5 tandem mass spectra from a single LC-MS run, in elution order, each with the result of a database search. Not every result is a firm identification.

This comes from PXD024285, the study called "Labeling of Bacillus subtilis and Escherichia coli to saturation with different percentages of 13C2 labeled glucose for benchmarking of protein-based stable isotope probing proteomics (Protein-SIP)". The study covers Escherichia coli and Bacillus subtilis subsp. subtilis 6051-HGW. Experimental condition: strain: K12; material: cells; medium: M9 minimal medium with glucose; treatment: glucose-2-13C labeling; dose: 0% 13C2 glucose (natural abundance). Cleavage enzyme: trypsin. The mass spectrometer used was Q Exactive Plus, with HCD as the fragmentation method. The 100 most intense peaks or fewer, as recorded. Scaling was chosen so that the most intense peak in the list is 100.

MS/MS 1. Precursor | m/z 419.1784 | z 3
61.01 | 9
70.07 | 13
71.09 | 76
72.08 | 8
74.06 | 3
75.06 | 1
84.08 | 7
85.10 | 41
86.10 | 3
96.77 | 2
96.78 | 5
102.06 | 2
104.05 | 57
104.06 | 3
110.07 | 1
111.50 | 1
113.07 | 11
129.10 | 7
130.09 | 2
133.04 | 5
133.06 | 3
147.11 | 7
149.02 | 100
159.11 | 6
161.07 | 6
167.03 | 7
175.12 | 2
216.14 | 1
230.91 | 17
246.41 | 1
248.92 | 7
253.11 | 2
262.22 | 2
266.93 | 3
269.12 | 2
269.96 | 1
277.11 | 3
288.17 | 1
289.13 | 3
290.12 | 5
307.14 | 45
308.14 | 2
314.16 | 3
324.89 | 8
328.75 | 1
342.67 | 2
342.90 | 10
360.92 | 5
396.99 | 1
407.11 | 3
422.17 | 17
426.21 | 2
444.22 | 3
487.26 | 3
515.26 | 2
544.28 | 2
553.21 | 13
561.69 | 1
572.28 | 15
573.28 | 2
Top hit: ERTGAGMMDC(cam)K - 0.99
PTMs: carbamidomethylation on C10
Calculated monoisotopic mass: 1254.5155 Da
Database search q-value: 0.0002
Precursor neutral mass: 1254.513 Da
Peak identities:
* 147.11 = y1 +K
* 74.06 = y1++
* 307.14 = y2 +C(cam)
* 422.17 = y3 +D
* 553.21 = y4 +M
* 277.11 = y4++
* 444.22 = b4
* 515.26 = b5 +A
* 572.28 = b6 +G
* 129.10 = y1-H2O
* 130.09 = y1-NH3
* 289.13 = y2-H2O
* 290.12 = y2-NH3
* 269.12 = b2-NH3
* 426.21 = b4-H2O
* 102.06 = a1
* 487.26 = a5
* 407.11 = internal-MDC(cam)
* 84.08 = immonium K-NH3
* 104.05 = immonium M
* 133.04 = immonium C(cam)
* 308.14 = y2 M+1
* 573.28 = b6 M+1

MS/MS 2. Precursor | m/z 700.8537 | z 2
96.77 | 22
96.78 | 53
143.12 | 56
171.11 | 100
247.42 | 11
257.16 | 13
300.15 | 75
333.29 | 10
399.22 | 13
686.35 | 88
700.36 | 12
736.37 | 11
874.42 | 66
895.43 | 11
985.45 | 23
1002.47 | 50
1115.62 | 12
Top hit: ADIVIAPDM(ox)HFR - 0.60
Precursor neutral mass: 1399.693 Da
Peak identities:
* 1002.47 = y8
* 300.15 = b3 +ADI
* 399.22 = b4 +V
* 985.45 = y8-NH3

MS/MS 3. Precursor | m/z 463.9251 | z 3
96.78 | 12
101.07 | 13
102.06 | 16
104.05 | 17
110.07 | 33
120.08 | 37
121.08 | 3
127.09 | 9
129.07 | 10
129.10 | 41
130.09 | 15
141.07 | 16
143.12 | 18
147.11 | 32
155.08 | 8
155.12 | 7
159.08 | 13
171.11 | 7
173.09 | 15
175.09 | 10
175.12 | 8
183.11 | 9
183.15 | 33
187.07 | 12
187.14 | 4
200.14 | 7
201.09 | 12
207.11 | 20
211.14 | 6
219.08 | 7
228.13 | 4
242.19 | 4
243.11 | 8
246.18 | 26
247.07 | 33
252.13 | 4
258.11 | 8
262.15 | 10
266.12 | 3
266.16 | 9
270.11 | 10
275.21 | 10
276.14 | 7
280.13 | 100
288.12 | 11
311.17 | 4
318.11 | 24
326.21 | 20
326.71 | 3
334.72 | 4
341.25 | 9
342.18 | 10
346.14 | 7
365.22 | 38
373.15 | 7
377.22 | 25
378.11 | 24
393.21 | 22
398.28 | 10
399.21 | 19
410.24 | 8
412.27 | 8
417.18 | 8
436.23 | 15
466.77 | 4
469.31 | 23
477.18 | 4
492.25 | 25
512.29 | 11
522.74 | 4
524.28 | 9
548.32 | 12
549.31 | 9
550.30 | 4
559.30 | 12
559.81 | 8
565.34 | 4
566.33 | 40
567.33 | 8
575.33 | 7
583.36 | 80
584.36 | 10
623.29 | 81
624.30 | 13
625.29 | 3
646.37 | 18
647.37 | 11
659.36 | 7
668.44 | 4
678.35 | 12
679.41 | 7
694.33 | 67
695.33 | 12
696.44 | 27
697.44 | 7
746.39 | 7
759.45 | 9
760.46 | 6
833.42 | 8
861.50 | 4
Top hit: KLVGANIAMDMVK - 0.99
PTMs: none
Calculated monoisotopic mass: 1388.7520 Da
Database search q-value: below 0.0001
Precursor neutral mass: 1388.753 Da
Peak identities:
* 147.11 = y1 +K
* 246.18 = y2 +V
* 377.22 = y3 +M
* 492.25 = y4 +D
* 623.29 = y5 +M
* 694.33 = y6 +A
* 242.19 = b2 +KL
* 341.25 = b3 +V
* 398.28 = b4 +G
* 469.31 = b5 +A
* 583.36 = b6 +N
* 696.44 = b7 +I
* 129.10 = y1-H2O
* 130.09 = y1-NH3
* 565.34 = b6-H2O
* 566.33 = b6-NH3
* 679.41 = b7-NH3
* 668.44 = a7
* 228.13 = internal-VGA
* 243.11 = internal-GAN
* 318.11 = internal-AMD
* 342.18 = internal-VGAN
* 346.14 = internal-DMV
* 378.11 = internal-MDM
* 477.18 = internal-MDMV
* 104.05 = immonium M
* 567.33 = b6-NH3 M+1
* 584.36 = b6 M+1
* 695.33 = y6 M+1
* 697.44 = b7 M+1

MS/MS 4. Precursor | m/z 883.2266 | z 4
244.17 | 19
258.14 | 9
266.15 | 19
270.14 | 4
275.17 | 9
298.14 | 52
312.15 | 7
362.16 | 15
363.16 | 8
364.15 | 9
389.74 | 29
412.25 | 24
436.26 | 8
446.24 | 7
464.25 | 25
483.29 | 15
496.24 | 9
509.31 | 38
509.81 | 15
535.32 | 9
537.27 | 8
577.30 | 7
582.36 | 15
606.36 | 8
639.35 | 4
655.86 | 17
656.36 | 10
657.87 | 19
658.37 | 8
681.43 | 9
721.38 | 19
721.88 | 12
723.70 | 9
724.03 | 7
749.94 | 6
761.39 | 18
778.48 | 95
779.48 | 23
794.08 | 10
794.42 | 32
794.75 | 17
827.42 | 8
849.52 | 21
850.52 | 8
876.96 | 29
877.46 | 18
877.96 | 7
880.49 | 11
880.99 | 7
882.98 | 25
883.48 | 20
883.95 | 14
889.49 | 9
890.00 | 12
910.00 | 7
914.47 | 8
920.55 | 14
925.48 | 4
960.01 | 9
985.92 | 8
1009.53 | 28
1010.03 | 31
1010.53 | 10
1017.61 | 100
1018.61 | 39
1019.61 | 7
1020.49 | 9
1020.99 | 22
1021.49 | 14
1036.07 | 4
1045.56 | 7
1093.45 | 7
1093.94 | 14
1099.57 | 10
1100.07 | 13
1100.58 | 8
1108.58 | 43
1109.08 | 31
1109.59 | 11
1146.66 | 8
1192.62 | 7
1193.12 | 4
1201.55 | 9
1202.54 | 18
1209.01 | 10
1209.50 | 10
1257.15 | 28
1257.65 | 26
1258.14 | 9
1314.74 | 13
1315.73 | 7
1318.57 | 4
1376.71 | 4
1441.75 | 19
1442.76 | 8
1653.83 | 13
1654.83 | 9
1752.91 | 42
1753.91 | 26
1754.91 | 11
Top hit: KRPEQPALATFAMPDVPPAPTPAEPAAPVVAPAPK - 0.99
PTMs: none
Calculated monoisotopic mass: 3528.8803 Da
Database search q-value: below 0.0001
Precursor neutral mass: 3528.877 Da
Peak identities:
* 244.17 = y2 +PK
* 412.25 = y4 +PA
* 483.29 = y5 +A
* 582.36 = y6 +V
* 681.43 = y7 +V
* 778.48 = y8 +P
* 389.74 = y8++
* 849.52 = y9 +A
* 1017.61 = y11 +PA
* 509.31 = y11++
* 1146.66 = y12 +E
* 1314.74 = y14 +PA
* 657.87 = y14++
* 889.49 = y19++
* 639.35 = b5
* 655.86 = b12++
* 1441.75 = b13 +M
* 721.38 = b13++
* 1653.83 = b15 +PD
* 827.42 = b15++
* 1752.91 = b16 +V
* 876.96 = b16++
* 925.48 = b17++ +P
* 1009.53 = b19++ +PA
* 1108.58 = b21++ +PT
* 1192.62 = b23++ +PA
* 1257.15 = b24++ +E
* 1376.71 = b27++ +PAA
* 880.49 = y19-H2O++
* 1036.07 = y22-H2O++
* 761.39 = b14-NH3++
* 1099.57 = b21-H2O++
* 266.15 = internal-PPA
* 270.14 = internal-APT
* 298.14 = internal-PAE
* 312.15 = internal-PDV
* 436.26 = internal-PAAPV
* 464.25 = internal-PPAPT
* 496.24 = internal-PTPAE
* 535.32 = internal-PAAPVV
* 537.27 = internal-PAEPAA
* 577.30 = internal-PDVPPA
* 509.81 = y11++ M+1
* 656.36 = b12++ M+1
* 658.37 = y14++ M+1
* 721.88 = b13++ M+1
* 779.48 = y8 M+1
* 850.52 = y9 M+1
* 877.46 = b16++ M+1
* 877.96 = b16++ M+2
* 880.99 = y19-H2O++ M+1
* 890.00 = y19++ M+1
* 1010.03 = b19++ M+1
* 1010.53 = b19++ M+2
* 1018.61 = y11 M+1
* 1019.61 = y11 M+2
* 1100.07 = b21-H2O++ M+1
* 1100.58 = b21-H2O++ M+2
* 1109.08 = b21++ M+1
* 1109.59 = b21++ M+2
* 1193.12 = b23++ M+1
* 1257.65 = b24++ M+1
* 1258.14 = b24++ M+2
* 1442.76 = b13 M+1
* 1654.83 = b15 M+1
* 1753.91 = b16 M+1
* 1754.91 = b16 M+2

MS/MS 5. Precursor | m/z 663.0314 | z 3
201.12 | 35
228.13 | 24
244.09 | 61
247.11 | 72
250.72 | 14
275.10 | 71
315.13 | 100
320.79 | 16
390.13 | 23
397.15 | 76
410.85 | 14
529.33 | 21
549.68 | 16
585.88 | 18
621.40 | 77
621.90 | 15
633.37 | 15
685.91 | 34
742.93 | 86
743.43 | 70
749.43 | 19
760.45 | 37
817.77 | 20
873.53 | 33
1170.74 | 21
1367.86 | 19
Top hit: (pyro)-QYDINEAIALLKELATAK - 0.99
PTMs: cyclisation to pyroglutamate on the N-terminus
Calculated monoisotopic mass: 1986.0674 Da
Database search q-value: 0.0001
Precursor neutral mass: 1986.072 Da
Peak identities:
* 760.45 = y7
* 873.53 = y8 +L
* 529.33 = y10++ +AL
* 1170.74 = y11 +I
* 585.88 = y11++
* 621.40 = y12++ +A
* 685.91 = y13++ +E
* 742.93 = y14++ +N
* 275.10 = b2 +(pyro)-QY
* 390.13 = b3 +D
* 201.12 = y2-NH3
* 247.11 = a2
* 228.13 = internal-IN
* 244.09 = internal-NE
* 315.13 = internal-NEA
* 621.90 = y12++ M+1
* 743.43 = y14++ M+1